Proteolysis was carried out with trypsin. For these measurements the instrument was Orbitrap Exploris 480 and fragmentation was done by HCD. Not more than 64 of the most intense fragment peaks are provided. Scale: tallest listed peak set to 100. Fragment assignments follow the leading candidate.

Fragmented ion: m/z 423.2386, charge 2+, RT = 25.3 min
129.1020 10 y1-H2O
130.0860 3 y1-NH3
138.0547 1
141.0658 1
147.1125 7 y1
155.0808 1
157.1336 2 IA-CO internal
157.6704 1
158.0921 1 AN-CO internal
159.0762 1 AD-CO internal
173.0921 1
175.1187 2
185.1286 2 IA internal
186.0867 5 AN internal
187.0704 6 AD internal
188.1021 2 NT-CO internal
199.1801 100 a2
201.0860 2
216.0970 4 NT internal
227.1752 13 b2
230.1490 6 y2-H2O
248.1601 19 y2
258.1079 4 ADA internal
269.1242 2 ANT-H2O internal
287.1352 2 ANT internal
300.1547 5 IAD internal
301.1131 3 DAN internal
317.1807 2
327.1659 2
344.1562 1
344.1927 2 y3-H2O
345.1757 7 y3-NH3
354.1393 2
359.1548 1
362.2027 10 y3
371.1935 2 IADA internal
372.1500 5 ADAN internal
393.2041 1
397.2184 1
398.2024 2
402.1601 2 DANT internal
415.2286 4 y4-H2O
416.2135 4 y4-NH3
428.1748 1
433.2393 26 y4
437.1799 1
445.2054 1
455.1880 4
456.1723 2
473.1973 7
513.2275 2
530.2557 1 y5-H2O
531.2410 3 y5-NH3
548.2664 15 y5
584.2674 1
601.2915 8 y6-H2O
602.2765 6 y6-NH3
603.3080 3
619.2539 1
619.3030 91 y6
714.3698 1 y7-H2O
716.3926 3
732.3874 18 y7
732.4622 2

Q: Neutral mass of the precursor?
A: Subtract 1.00728 from the m/z and multiply the result by 2: 844.463 Da.

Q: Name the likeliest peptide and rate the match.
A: LIADANTK (very high, 99%)